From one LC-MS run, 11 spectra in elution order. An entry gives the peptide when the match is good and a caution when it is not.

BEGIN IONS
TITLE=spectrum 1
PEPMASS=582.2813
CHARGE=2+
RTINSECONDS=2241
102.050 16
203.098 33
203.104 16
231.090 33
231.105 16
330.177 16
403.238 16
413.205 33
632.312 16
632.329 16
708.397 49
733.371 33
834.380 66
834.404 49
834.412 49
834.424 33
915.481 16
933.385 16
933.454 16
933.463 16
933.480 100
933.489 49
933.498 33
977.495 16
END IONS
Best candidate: TEVTTNDVER [probable, 90%]
Mods: none
Source protein: Mg-protoporphyrin IX chelatase (CHLRE_12g510800v5, A8IKQ6)
Precursor neutral mass: 1162.548 Da
Matched peaks: y7 834.404, b4-H2O 413.205, a2 203.104, y5 632.312, y8 933.463

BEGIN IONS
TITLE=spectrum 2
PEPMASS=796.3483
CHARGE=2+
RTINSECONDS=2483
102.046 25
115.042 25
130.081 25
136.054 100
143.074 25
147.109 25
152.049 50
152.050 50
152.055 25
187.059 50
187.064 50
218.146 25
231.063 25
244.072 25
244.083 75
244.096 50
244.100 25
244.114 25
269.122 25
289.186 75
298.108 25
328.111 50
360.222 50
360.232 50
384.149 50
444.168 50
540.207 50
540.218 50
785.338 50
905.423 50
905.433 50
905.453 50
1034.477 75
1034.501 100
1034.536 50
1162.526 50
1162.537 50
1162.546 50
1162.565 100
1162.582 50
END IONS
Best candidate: GGEGEGAEDSDDIAAAK [probable, 90%]
Mods: none
Precursor neutral mass: 1590.682 Da
Matched peaks: y3 289.186, y10 1034.477, b3 244.096, y4 360.222, b7-H2O 540.207, y9 905.423, y12 1162.526, y2 218.146

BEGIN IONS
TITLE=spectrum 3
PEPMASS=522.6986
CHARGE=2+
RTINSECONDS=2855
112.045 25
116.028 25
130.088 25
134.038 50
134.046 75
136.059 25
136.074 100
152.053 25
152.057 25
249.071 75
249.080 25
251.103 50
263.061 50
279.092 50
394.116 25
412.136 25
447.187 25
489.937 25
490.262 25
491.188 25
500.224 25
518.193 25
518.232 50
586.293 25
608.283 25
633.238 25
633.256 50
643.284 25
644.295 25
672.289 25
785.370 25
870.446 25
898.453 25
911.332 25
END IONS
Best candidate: AAM[Oxidation]DLDYDD [favoured, 80%]
Precursor neutral mass: 1043.383 Da
Matched peaks: imm Y 136.074, y1 134.046, y2 249.071, b5 518.232, b6 633.256, y3 412.136, b5-H2O 500.224, b8 911.332

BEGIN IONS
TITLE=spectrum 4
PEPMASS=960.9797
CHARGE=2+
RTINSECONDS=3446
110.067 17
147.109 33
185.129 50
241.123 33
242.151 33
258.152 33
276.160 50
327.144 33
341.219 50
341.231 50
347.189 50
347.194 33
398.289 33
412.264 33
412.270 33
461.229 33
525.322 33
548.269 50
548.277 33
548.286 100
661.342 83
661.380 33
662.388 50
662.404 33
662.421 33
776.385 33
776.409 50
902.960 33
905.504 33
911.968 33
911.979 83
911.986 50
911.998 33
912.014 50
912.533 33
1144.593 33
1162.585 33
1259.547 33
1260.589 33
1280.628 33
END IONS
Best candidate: ALVGLAHS[Phospho]SSAADISNAEK [favoured, 65%]; alternatively ALVGLAHSS[Phospho]SAADISNAEK [outside chance, 15%]; alternatively ALVGLAHSSS[Phospho]AADISNAEK [outside chance, 5%]
Source protein: Chloride channel protein (CHLRE_17g729450v5, A0A2K3CQV9)
Precursor neutral mass: 1919.945 Da
Matched peaks under the best match: y6 661.342, b2 185.129, y2 276.160, b4 341.219, y5 548.269, internal GLA 242.151, y3 347.194, y4 461.229, b7 662.404, y7 776.385, precursor-H3PO4²⁺ 911.968, b13-H3PO4 1162.585

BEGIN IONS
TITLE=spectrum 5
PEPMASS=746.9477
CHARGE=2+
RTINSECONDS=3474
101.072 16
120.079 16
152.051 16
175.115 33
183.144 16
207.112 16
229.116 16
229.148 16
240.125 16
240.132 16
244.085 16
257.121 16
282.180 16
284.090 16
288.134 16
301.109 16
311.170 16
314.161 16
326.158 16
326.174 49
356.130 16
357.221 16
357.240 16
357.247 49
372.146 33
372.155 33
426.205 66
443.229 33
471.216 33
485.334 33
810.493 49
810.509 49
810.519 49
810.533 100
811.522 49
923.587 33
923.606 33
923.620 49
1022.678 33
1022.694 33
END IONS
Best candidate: AGQDVVLPVEKPIK [probable, 90%]
Mods: none
Source protein: dihydroxy-acid dehydratase (CHLRE_03g206600v5, A8IX80)
Precursor neutral mass: 1491.881 Da
Matched peaks: y3 357.247, y7 810.509, b4 372.155, b5 471.216, y4 485.334, y8 923.587, y9 1022.678, a2 101.072, b3 257.121

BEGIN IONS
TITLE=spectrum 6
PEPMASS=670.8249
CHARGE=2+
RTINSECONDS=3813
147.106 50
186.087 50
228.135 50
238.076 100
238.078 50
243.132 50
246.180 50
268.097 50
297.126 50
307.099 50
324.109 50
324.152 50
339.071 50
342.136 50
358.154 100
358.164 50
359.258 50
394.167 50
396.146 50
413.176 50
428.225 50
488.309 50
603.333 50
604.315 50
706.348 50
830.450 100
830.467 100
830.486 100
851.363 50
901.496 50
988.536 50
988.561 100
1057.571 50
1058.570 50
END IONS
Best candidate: GQS[Phospho]SANLDELVK [favoured, 80%]; alternatively GQSS[Phospho]ANLDELVK [outside chance, 10%]
Source protein: Uncharacterized protein (CHLRE_12g528250v5, A0A2K3D4L8)
Precursor neutral mass: 1339.635 Da
Matched peaks under the best match: y7 830.467, b2 186.087, y2 246.180, b4-H3PO4 342.136, y3 359.258, b5-H3PO4 413.176, y4 488.309, y5 603.333, y8 901.496, y9 988.536, y10-H3PO4 1057.571, y10-H3PO4 M+1 1058.570

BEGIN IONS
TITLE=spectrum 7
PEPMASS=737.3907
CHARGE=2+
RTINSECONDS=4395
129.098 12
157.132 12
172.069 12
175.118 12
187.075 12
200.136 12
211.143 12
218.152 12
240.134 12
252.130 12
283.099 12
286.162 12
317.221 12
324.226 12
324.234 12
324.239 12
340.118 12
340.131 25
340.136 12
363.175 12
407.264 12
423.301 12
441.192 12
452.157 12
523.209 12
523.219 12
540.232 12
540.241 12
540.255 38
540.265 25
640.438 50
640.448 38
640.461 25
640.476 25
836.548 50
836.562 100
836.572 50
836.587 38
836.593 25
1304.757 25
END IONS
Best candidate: VS[Phospho]ANGEPVPLLVAK [probable, 90%]
Mods: phosphorylation on S2
Source protein: Uncharacterized protein (CHLRE_07g325732v5, A0A2K3DJF8)
Precursor neutral mass: 1472.767 Da
Matched peaks: y8 836.562, y6 640.438, y2 218.152, b3-H3PO4 240.134, y3 317.221, internal VPLL 423.301, b4 452.157, b6-H3PO4 540.241

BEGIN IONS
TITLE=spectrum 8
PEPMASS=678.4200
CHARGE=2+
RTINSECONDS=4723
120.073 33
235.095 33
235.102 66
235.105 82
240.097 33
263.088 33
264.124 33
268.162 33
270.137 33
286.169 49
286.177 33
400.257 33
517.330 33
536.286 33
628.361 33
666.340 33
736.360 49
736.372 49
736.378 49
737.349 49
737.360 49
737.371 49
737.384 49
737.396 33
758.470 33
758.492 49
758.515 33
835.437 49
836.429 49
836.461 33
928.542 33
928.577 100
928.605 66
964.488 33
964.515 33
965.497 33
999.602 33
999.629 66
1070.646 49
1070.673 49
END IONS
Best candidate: ATLAAGLIQVGTLK [probable, 90%]
Mods: none
Source protein: Fe-assimilating protein 1 (h43, Q9LD42)
Precursor neutral mass: 1354.825 Da
Matched peaks: y9 928.577, y10 999.629, y11 1070.646, b3-H2O 268.162, b3 286.177, y4-H2O 400.257, y5 517.330, y6-NH3 628.361, y7 758.470

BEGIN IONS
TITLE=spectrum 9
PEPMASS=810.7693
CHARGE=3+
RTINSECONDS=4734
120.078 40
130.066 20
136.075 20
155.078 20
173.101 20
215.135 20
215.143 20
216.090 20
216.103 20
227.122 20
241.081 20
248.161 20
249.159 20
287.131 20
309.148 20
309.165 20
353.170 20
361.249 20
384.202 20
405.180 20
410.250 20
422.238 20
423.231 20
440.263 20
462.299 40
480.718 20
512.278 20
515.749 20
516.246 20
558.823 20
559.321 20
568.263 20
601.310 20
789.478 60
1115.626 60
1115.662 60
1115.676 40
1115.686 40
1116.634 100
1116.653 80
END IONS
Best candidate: TNATETNNLAALTPGATLDVTITK [probable, 90%]
Mods: none
Precursor neutral mass: 2429.286 Da
Matched peaks: y7 789.478, y11 1115.626, y4 462.299, b2 216.103, y2 248.161, b3 287.131, y3 361.249

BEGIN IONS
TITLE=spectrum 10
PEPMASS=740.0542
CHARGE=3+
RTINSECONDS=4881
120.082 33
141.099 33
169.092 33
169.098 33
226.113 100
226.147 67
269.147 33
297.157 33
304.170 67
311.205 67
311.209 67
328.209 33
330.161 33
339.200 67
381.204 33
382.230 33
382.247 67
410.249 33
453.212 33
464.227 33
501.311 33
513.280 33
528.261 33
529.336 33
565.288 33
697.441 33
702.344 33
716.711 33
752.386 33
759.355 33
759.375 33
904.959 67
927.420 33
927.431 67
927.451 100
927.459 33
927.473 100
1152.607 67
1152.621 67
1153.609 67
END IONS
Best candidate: APAGLFGGFFTPKPAGPTAEER [probable, 90%]
Mods: none
Source protein: NAD(P)-binding domain-containing protein (CHLRE_06g269050v5, A0A2K3DN68)
Precursor neutral mass: 2217.141 Da
Matched peaks: y9 927.451, y17²⁺ 904.959, y11 1152.607, y11 M+1 1153.609, imm F 120.082, b2 169.098, b4 297.157, internal GFFT 453.212, y9²⁺ 464.227, y6 702.344, y7 759.355

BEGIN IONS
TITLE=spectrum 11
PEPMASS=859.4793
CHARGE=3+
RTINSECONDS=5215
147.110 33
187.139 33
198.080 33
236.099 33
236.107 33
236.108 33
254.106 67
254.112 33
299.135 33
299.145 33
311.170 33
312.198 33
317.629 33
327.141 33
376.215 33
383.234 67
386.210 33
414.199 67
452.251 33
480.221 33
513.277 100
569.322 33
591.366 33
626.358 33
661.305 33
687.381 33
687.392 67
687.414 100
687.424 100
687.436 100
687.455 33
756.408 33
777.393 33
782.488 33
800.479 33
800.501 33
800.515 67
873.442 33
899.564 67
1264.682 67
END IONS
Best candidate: LGTGASAAYYVPLPSSAAVIPTIASAK [uncertain, 60%]
Precursor neutral mass: 2575.416 Da
Matched peaks: y7 687.414, internal PSSAA 414.199, y9 899.564, b13 1264.682, y1 147.110, b4-H2O 311.170, y4 376.215, y8-H2O 782.488, y8 800.479

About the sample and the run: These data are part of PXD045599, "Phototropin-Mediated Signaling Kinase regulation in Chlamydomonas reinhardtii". The sample was obtained from Chlamydomonas reinhardtii. Proteins were digested with trypsin. Analysis was carried out on TripleTOF 5600.